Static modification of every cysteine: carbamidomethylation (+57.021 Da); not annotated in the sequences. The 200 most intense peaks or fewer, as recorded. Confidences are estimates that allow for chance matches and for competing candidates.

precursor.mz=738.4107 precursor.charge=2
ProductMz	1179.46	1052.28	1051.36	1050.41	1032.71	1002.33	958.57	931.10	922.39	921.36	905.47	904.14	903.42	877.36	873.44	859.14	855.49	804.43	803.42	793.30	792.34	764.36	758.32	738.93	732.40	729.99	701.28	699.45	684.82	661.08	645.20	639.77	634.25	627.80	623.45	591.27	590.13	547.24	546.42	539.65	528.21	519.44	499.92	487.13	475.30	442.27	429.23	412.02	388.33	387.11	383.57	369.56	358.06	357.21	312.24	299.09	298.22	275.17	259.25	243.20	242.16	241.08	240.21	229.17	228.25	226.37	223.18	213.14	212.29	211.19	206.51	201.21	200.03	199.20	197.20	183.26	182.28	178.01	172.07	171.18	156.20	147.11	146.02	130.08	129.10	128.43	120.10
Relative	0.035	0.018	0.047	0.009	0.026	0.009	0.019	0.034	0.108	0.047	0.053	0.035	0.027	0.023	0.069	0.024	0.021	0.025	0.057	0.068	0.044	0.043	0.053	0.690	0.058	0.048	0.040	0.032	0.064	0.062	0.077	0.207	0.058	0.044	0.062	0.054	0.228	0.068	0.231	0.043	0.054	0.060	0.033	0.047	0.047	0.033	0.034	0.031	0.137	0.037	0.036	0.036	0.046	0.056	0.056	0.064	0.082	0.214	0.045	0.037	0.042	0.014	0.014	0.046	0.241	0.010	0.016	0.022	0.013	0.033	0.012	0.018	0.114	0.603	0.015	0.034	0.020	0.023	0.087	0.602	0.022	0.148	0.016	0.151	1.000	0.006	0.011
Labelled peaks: 147.11: y1, 275.17: y2, 388.33: y3, 475.30: y4, 546.42: y5, 590.13: y10^2, 639.77: y11^2, 199.20: b2, 298.22: b3, 129.10: y1-H2O, 903.42: y8-H2O, 171.18: a2, 547.24: y5 M+1
Suggested sequence: VVVKEEMDASIKK, probability 99%
Modified residues: none
Calculated mass: 1474.8065 Da
Matched intensity: 48%

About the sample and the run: Protein digestion was performed with trypsin. Instrument = Orbitrap Fusion Lumos. Fragments were measured at unit resolution, so match them within 0.5 m/z.